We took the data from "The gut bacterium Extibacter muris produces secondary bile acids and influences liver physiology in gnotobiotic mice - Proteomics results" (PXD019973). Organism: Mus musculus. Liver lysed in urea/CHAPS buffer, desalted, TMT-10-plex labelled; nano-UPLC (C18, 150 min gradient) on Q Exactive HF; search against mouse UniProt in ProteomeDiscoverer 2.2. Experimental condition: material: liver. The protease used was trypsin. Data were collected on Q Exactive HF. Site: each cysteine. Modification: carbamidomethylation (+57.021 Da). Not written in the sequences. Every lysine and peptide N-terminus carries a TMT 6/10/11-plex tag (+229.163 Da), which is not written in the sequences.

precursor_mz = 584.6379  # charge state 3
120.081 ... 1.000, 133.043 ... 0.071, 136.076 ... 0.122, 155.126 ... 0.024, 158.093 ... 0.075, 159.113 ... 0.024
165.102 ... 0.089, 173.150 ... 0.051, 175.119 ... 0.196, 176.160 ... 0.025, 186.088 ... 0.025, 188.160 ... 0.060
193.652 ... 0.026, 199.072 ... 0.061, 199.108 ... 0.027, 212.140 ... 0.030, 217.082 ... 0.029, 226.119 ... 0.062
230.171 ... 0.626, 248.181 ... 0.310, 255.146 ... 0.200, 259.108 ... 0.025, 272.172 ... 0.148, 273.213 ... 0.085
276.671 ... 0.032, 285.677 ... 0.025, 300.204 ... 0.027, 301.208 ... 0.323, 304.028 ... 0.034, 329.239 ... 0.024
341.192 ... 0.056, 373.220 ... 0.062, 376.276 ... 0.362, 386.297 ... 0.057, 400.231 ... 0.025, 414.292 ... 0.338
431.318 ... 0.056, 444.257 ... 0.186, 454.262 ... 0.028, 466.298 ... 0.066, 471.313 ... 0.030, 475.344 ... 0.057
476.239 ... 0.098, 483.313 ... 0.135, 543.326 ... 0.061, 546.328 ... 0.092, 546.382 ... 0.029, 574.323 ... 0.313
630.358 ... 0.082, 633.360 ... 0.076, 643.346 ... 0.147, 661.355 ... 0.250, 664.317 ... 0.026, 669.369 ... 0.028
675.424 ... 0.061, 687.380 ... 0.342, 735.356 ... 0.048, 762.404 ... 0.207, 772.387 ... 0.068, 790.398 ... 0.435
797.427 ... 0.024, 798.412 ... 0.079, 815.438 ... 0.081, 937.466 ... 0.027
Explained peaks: y1 +R = 175.119 | y2 +P = 272.172 | y3 +T = 373.220 | y4 +A = 444.257 | y5 +V = 543.326 | y6 +S = 630.358 | y7 +G = 687.380 | y8 +Q = 815.438 | b1 +A = 301.208 | b2 +L = 414.292 | b3 +C = 574.323 | b4 +S = 661.355 | b5 +E = 790.398 | b6 +F = 937.466 | y1-NH3 = 158.093 | y2-NH3 = 255.146 | y7-H2O = 669.369 | y8-H2O = 797.427 | y8-NH3 = 798.412 | b4-H2O = 643.346 | b5-H2O = 772.387 | a1 = 273.213 | a2 = 386.297 | a3 = 546.328 | a4 = 633.360 | a5 = 762.404 | int QG = 186.088 | int SE-H2O = 199.072 | int TP = 199.108 | int SE = 217.082 | imm(F) = 120.081 | imm(C(cam)) = 133.043 | whole tag = 230.171
What it could be: {"ALCSEFQGSVATPR": 0.99}
Modified residues: only the fixed ones; Theoretical neutral mass: 1750.8875 Da; Matched intensity: 74%; Protein match: Mannose-binding protein C (Mbl2, P41317); Protein positions: 149-162; Protein's organism: Mus musculus; Order taken from the database: none